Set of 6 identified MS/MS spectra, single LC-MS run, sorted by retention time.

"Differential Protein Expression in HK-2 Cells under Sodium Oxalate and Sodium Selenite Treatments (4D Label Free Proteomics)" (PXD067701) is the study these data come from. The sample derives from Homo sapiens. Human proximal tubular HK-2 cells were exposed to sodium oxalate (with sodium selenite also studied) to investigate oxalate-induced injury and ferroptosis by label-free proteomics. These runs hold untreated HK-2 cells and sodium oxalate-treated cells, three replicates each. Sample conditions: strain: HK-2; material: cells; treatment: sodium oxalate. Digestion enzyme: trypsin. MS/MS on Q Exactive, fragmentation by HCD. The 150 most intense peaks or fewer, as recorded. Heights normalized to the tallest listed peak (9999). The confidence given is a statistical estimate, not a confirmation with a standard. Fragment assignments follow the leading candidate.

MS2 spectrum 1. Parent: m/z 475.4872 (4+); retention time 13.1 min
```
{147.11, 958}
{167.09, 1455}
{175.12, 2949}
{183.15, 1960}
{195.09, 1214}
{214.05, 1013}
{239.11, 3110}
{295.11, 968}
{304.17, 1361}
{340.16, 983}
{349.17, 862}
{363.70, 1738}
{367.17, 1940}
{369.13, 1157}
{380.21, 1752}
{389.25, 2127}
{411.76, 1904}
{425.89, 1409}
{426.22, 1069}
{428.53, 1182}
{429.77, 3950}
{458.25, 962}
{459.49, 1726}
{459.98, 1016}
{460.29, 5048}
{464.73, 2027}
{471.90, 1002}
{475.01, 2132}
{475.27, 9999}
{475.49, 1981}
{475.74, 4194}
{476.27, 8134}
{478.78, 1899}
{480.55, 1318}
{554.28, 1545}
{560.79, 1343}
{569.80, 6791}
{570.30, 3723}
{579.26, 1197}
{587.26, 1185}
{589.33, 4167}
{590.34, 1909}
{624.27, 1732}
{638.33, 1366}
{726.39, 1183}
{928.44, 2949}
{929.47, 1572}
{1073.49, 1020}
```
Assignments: y1 (175.12); b2 (239.11); y6^2 (363.70); y10^3 (380.21); y3 (389.25); y11^3 (425.89); y11^3 M+1 (426.22); y4 (460.29); y8^2 (464.73); b12^3 (480.55); y14^3 (554.28); y10-18^2 (560.79); y10^2 (569.80); y10^2 M+1 (570.30); b10^2 (587.26); y5 (589.33); y5 M+1 (590.34); b5 (624.27); y11^2 (638.33); y6 (726.39); y8 (928.44)
ID: THM[Oxidation]THHPISDHEATLR (99%)
Precursor error: +18.1 ppm
Bonds covered: 9 of 15
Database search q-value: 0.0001

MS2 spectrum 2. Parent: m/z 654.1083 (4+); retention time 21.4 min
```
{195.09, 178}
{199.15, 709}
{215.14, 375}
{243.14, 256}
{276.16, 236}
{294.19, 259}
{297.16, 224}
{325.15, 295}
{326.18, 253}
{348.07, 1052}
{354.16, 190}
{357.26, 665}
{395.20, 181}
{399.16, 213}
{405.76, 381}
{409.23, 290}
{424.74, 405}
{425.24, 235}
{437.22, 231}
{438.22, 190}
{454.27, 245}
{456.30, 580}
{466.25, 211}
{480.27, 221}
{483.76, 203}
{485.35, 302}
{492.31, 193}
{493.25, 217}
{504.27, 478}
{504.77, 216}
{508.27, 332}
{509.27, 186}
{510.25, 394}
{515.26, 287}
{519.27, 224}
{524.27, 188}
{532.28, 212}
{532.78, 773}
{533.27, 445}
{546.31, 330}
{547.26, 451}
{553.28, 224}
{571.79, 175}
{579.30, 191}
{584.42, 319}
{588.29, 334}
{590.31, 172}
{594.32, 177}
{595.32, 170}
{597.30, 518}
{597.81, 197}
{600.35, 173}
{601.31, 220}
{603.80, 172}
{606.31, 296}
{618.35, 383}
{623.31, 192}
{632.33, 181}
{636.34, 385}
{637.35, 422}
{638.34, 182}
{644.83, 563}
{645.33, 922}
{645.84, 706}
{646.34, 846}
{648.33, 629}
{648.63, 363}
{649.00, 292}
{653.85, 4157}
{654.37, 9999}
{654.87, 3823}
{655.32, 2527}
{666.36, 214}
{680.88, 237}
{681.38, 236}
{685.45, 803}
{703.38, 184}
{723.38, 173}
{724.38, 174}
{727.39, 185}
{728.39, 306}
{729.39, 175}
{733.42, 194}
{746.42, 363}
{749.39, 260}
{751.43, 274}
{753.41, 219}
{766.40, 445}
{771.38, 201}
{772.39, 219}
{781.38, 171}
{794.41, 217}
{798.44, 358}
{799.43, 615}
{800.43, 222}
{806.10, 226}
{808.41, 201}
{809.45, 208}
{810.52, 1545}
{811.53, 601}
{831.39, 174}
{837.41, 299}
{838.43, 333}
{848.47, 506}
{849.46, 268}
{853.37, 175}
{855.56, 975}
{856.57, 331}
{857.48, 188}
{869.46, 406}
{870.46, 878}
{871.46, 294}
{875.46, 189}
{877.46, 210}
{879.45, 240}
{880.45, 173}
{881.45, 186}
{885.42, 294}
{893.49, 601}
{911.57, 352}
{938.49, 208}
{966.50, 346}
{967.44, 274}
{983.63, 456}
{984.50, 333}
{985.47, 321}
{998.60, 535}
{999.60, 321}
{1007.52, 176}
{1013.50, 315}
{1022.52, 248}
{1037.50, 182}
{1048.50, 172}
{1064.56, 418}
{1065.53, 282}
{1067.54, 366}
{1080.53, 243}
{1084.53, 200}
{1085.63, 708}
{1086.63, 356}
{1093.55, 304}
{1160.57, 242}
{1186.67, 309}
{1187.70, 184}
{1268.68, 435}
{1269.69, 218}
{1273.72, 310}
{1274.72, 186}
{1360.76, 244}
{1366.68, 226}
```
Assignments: b2 (199.15); internal-PEV (326.18); y3 (357.26); y7^2 (405.76); internal-HASI (409.23); y4 (485.35); y5 (584.42); y13^2 (680.88); y13^2 M+1 (681.38); b8-18 (733.42); b8 (751.43); y16-18^2 (794.41); b18^2 (808.41); y7 (810.52); y7 M+1 (811.53); y18^2 (875.46); y8 (911.57); y9 (998.60); y9 M+1 (999.60); y10 (1085.63); y10 M+1 (1086.63); y12 (1273.72); y12 M+1 (1274.72); y13 (1360.76)
ID: VVASVHASISGSSASSTSSTPEVKPLK (90%)
Precursor error: +14.7 ppm
Bonds covered: 12 of 26
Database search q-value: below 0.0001
Taxon: Homo sapiens

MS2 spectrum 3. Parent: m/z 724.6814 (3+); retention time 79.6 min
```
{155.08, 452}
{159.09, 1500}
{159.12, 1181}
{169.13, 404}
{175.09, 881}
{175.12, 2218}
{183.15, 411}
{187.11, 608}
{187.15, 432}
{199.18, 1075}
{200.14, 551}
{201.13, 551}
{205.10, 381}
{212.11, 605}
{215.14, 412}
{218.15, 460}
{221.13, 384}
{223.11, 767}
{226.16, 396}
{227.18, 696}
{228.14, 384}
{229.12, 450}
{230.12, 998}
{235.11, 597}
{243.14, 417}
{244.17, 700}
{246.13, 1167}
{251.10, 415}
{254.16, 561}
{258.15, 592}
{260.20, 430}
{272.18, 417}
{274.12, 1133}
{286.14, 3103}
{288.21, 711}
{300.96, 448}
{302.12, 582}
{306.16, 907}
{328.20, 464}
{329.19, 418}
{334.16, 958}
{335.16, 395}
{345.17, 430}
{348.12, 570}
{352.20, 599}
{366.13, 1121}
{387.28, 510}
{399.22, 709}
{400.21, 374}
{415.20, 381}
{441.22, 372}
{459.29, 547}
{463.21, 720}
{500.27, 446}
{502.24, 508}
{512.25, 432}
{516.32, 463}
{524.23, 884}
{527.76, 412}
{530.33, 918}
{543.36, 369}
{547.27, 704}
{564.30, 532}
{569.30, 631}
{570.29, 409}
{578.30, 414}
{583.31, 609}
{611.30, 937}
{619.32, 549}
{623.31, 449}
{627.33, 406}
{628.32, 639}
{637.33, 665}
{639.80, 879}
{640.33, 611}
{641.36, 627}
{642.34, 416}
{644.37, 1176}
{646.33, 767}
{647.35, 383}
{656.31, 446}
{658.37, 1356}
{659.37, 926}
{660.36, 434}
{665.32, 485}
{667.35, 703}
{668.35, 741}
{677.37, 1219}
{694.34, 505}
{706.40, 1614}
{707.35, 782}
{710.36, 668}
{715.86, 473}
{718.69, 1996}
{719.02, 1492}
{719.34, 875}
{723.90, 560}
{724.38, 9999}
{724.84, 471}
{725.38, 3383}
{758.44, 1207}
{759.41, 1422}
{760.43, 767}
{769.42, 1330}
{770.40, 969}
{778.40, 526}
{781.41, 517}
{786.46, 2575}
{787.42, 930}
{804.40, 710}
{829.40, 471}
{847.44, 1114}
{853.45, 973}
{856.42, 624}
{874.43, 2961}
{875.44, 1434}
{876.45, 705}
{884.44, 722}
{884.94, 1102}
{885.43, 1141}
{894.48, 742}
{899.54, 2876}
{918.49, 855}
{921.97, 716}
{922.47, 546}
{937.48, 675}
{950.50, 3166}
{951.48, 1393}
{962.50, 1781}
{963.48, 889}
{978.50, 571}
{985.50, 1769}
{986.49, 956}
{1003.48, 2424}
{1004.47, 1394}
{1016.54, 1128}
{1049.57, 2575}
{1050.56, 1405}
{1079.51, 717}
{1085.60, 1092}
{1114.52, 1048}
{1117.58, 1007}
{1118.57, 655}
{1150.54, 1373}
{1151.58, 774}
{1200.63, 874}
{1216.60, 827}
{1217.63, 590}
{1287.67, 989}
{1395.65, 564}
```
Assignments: a2 (159.12); y1 (175.12); y2 (288.21); y3 (387.28); y8^2 (502.24); y4 (516.32); b5 (547.27); b6-18 (628.32); y5 (644.37); b6 (646.33); precursor-18^3 (718.69); precursor-18^3 M+1 (719.02); precursor-18^3 M+2 (719.34); y6 (759.41); y7-18 (856.42); y7 (874.43); y7 M+1 (875.44); y7 M+2 (876.45); y8 (1003.48); b10-18 (1004.47); y9 (1150.54); y12 (1395.65)
ID: SVTQMVMGSTFEDDQEVIR (99%)
Precursor error: +16.1 ppm
Bonds covered: 12 of 18
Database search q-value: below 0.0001
Taxon: Homo sapiens

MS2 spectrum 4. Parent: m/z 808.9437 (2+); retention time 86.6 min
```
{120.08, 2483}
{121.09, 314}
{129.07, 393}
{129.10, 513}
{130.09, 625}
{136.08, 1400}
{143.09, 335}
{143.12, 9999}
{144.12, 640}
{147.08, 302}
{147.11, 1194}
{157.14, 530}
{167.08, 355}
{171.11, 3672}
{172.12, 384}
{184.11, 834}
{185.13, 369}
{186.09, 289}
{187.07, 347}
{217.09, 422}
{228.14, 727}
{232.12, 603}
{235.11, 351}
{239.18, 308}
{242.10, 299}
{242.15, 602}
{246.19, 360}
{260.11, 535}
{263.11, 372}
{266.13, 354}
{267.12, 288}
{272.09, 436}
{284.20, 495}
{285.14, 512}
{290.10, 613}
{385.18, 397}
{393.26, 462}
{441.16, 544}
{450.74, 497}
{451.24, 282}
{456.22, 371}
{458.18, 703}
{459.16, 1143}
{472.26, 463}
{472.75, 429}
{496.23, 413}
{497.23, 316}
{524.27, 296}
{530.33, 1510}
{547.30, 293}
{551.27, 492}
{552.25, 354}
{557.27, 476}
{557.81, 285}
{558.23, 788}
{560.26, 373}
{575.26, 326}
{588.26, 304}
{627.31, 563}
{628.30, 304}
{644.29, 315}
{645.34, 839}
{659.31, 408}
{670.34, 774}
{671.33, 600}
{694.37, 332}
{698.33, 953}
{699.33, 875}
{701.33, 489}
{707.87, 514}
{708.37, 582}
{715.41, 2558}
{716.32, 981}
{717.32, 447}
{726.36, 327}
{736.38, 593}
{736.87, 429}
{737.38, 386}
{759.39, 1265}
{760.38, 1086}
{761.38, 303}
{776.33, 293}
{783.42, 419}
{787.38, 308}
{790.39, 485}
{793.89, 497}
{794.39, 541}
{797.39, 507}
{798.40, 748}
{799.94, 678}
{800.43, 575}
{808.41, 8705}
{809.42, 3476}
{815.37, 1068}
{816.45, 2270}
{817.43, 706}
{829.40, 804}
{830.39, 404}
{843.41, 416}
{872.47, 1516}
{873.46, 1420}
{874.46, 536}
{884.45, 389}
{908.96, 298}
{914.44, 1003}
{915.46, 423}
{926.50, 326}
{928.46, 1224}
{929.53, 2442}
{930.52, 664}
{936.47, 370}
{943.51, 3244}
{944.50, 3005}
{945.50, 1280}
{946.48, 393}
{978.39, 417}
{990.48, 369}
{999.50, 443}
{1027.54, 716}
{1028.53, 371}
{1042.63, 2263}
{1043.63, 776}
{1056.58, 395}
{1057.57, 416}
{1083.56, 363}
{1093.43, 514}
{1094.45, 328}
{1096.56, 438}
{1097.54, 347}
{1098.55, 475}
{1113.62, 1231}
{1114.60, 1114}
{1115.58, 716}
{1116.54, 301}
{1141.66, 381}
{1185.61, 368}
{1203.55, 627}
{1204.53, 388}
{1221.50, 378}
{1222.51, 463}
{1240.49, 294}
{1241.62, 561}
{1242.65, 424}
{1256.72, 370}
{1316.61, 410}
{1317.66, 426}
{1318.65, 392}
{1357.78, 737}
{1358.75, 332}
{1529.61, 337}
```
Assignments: y1-18 (129.10); y1-17 (130.09); y1 (147.11); a2 (232.12); b2-18 (242.10); b2 (260.11); b4-18 (458.18); b4-17 (459.16); y5 (547.30); b5-17 (558.23); b5 (575.26); b6-18 (670.34); b6-17 (671.33); y7 (715.41); y14-17^2 (736.38); y14-17^2 M+1 (736.87); y14-17^2 M+2 (737.38); b7-18 (783.42); precursor-18^2 (799.94); y8 (816.45); b8-18 (884.45); y9 (929.53); y9 M+1 (930.52); b9 (999.50); y10 (1042.63); y10 M+1 (1043.63); y11 (1141.66); y12 (1256.72); y13 (1357.78)
ID: QMTDVLLTPATDALK (99%)
Precursor error: +14.7 ppm
Bonds covered: 10 of 14
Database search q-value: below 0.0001
Taxon: Homo sapiens

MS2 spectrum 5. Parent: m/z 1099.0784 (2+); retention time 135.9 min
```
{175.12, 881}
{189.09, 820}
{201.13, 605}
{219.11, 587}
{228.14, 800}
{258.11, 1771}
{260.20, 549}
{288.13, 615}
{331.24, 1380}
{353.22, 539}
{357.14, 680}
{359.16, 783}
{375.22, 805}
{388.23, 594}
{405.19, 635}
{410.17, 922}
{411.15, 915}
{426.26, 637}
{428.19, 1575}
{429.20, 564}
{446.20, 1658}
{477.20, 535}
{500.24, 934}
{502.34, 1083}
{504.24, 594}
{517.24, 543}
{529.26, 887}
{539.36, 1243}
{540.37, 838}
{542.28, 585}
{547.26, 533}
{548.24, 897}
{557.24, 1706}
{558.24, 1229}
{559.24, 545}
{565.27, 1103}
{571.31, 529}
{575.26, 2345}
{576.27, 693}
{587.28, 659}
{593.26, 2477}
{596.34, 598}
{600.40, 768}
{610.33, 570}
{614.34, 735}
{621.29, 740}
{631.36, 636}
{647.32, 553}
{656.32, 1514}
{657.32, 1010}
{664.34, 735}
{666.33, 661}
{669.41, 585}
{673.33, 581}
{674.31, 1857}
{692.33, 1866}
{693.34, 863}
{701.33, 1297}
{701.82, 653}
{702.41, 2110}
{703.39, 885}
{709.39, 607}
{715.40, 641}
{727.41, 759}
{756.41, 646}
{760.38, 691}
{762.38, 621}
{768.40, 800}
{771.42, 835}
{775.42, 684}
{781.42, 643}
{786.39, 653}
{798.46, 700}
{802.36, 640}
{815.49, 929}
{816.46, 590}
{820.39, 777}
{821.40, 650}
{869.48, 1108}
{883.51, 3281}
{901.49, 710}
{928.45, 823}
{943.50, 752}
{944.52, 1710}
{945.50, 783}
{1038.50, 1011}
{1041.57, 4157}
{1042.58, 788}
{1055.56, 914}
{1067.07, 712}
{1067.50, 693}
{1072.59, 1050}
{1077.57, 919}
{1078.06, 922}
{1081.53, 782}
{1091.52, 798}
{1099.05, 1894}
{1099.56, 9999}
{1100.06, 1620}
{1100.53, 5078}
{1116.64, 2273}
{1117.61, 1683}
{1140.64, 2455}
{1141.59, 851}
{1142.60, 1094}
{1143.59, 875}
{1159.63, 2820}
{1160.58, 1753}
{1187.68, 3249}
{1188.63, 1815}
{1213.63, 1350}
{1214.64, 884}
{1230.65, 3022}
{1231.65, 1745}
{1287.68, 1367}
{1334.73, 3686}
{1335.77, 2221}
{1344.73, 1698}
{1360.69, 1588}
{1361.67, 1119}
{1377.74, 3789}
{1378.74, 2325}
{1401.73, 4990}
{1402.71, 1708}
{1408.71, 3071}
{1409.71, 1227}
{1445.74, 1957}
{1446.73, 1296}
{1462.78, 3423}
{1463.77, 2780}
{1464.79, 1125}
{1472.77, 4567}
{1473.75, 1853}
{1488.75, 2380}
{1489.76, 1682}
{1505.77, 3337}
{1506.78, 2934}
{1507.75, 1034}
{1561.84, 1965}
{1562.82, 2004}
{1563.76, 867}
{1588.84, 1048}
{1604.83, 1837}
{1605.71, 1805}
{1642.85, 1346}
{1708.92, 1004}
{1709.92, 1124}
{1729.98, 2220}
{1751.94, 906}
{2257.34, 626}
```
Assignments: b2 (189.09); internal-GEA (258.11); b4-18 (357.14); b5-18 (428.19); y11-18^2 (571.31); b6-18 (575.26); b6 (593.26); a7 (664.34); b7-18 (674.31); b7 (692.33); b7 M+1 (693.34); b8 (820.39); b8 M+1 (821.40); y9 (944.52); b10 (1038.50); y20^2 (1055.56); y10 (1072.59); y11-17 (1142.60); y11 (1159.63); y12-17 (1213.63); y12-17 M+1 (1214.64); y12 (1230.65); y12 M+1 (1231.65); y13-17 (1360.69); y13 (1377.74); y13 M+1 (1378.74); y14-17 (1488.75); y14-17 M+1 (1489.76); y14 (1505.77); y14 M+1 (1506.78); y15 (1604.83); y16 (1751.94)
ID: STGEAFVQFASKEIAENALGK (99%)
Precursor error: +16.4 ppm
Bonds covered: 10 of 20
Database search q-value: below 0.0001
Taxon: Homo sapiens

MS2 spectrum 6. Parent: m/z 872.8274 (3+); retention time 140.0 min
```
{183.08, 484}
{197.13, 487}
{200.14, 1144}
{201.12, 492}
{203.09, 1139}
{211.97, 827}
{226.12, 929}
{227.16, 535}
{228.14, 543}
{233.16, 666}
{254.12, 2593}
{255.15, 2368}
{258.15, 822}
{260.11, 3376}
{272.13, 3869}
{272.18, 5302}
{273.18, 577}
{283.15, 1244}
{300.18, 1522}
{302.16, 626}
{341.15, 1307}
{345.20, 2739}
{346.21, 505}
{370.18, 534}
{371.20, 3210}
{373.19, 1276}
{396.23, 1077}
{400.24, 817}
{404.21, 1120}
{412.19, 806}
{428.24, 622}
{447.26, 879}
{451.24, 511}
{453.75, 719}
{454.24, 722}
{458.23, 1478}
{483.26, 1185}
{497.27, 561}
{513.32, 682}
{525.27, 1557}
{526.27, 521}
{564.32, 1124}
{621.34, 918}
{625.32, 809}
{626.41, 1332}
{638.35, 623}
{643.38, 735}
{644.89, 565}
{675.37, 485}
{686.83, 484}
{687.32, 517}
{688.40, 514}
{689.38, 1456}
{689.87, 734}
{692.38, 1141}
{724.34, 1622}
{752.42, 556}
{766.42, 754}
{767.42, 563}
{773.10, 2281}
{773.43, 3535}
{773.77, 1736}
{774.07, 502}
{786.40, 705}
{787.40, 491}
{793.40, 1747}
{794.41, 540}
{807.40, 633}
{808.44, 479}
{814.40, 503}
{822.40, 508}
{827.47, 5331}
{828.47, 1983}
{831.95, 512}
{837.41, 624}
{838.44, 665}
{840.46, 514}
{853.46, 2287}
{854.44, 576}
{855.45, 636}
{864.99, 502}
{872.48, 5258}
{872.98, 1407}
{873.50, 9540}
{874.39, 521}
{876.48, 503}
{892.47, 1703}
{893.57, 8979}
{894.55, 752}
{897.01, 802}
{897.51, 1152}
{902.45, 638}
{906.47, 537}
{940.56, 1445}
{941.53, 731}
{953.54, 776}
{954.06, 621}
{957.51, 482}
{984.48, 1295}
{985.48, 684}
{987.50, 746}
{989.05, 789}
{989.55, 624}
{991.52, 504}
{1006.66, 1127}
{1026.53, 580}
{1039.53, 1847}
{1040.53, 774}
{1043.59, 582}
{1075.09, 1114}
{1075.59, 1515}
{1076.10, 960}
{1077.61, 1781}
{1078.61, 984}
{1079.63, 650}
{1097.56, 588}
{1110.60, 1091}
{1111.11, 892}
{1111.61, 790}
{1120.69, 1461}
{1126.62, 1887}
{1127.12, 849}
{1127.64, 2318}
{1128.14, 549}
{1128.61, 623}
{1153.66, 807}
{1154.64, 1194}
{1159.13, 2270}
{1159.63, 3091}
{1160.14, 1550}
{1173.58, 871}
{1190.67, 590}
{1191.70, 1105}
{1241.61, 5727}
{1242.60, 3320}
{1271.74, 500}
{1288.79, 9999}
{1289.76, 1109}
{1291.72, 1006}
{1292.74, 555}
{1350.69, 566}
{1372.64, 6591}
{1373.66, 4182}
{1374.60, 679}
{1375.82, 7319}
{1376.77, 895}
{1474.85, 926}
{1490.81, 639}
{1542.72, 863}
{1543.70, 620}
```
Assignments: y2-17 (258.15); a2 (272.18); a2 M+1 (273.18); b2 (300.18); y3 (346.21); y4 (447.26); y6 (643.38); y22^3 (773.10); y22^3 M+1 (773.43); y22^3 M+2 (773.77); y8 (827.47); y8 M+1 (828.47); y15-17^2 (831.95); y15^2 (840.46); y16^2 (897.01); y16^2 M+1 (897.51); y9 (940.56); y17^2 (953.54); y18^2 (989.05); y18^2 M+1 (989.55); y20^2 (1075.09); y20^2 M+1 (1075.59); y20^2 M+2 (1076.10); y10 (1077.61); y21-64^2 (1078.61); y21^2 (1110.60); y22^2 (1159.13); y22^2 M+1 (1159.63); y22^2 M+2 (1160.14); y11 (1190.67); y12 (1291.72)
ID: WLPAGDALLQM[Oxidation]ITIHLPSPVTAQK (99%)
Precursor error: +17.5 ppm
Bonds covered: 15 of 23
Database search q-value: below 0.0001
Taxon: Homo sapiens